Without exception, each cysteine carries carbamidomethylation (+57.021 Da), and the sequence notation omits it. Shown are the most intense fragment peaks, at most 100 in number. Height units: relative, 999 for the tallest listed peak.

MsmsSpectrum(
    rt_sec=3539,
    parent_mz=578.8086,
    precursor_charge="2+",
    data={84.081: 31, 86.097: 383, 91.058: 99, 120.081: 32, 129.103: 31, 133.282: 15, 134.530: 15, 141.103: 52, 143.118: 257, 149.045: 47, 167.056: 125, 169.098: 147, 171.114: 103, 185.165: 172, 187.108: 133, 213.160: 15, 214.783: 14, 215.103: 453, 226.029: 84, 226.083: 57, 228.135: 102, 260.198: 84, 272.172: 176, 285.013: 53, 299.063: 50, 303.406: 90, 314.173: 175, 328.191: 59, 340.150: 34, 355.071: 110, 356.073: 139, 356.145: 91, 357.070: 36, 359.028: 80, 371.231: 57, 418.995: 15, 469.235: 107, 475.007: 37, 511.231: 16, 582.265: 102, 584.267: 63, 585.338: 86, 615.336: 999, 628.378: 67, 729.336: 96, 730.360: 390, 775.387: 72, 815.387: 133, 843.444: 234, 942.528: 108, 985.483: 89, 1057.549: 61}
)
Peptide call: VDVLDPEELK (99%)
Theoretical neutral mass: 1155.6023 Da | Backbone bonds with an ion: 6 of 9 | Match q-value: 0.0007 | From protein: Protein PBDC1 (Pbdc1, Q9D0B6) | Organism: Mus musculus | Precursor neutral mass: 1155.603 Da | Order not shown by the fragments: P6-E8, L9-K10
Peaks accounted for: 84.081 is imm. K-NH3, 86.097 is imm. L/I, 129.103 is y1-H2O, 185.165 is VL-CO internal, 187.108 is a2, 213.160 is VL internal, 215.103 is b2, 260.198 is y2, 314.173 is b3, 356.145 is PEE internal, 371.231 is y3-H2O, 469.235 is PEEL internal, 615.336 is y5, 730.360 is y6, 843.444 is y7, 942.528 is y8, 1057.549 is y9

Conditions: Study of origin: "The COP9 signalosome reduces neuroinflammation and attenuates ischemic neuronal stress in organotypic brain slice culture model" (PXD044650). The material is from Mus musculus. Proteomics of BV2 mouse microglial cells treated with the NEDDylation-modifying drugs MLN4924 or CSN5i-3, compared with solvent control, to assess how CSN5 activity changes the microglial proteome. Cells were treated for 6 h under basal culture conditions. The sample: strain: BV2; material: BV2 microglial cells lysate; time: 6 h. Digestion protease: trypsin. The instrument was Q Exactive HF.